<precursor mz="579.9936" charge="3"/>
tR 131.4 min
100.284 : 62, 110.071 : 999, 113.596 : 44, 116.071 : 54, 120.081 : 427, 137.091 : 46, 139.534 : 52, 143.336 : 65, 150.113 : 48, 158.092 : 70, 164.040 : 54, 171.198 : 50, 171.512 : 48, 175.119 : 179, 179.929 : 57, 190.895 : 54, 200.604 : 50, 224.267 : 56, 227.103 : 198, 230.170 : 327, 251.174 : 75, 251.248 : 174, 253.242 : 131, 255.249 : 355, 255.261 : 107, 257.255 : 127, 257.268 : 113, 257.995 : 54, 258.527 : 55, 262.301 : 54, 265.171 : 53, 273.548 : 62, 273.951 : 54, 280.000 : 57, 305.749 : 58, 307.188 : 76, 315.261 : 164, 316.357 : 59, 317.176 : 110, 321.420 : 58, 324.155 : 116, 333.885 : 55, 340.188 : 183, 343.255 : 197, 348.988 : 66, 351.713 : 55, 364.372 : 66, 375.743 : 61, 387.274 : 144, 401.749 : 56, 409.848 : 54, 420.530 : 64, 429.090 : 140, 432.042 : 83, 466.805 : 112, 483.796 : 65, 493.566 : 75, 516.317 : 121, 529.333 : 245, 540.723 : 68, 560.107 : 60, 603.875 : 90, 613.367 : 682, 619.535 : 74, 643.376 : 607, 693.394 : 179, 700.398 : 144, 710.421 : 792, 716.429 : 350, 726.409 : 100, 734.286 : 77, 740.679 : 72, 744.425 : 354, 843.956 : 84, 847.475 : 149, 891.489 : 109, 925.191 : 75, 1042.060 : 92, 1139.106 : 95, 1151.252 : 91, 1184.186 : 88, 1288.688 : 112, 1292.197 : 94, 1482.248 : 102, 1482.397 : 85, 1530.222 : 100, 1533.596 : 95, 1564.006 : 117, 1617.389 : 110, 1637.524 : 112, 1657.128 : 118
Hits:
1) [TMT6plex]-LWNTFHPPELVR 0.99
PTMs: a TMT 6/10/11-plex tag on the N-terminus; Chemical formula: C80[13C]4H125N20[15N]O19; Intensity explained: 55%; Cleavages seen: 10 of 11; Measured neutral mass: 1736.959 Da; Order not fixed by the main ion series: L10-V11
What each peak is:
ion	m/z
immonium H	110.071
immonium F	120.081
y1-NH3	158.092
y1	175.119
int. PE	227.103
tag ion	230.170
y5++	307.188
a1	315.261
int. PPE	324.155
int. PEL	340.188
b1	343.255
y3	387.274
y4	516.317
b2	529.333
y5	613.367
b3	643.376
y6-NH3	693.394
y6	710.421
a4	716.429
b4-H2O	726.409
b4	744.425
y7	847.475
b5	891.489

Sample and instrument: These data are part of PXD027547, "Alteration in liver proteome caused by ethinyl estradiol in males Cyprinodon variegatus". Organism of origin: Cyprinodon variegatus. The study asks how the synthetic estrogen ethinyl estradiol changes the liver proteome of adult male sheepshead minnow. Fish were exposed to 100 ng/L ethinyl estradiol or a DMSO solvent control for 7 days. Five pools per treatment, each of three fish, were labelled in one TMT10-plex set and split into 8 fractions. Sample details: run type: fraction series; material: liver; sex: male; TMT mix: 5 ethinyl estradiol 100 ng/L pools and 5 solvent control (DMSO) pools; time: 7 days exposure. Cleaved with trypsin. The mass spectrometer used for acquisition was LTQ Orbitrap Elite.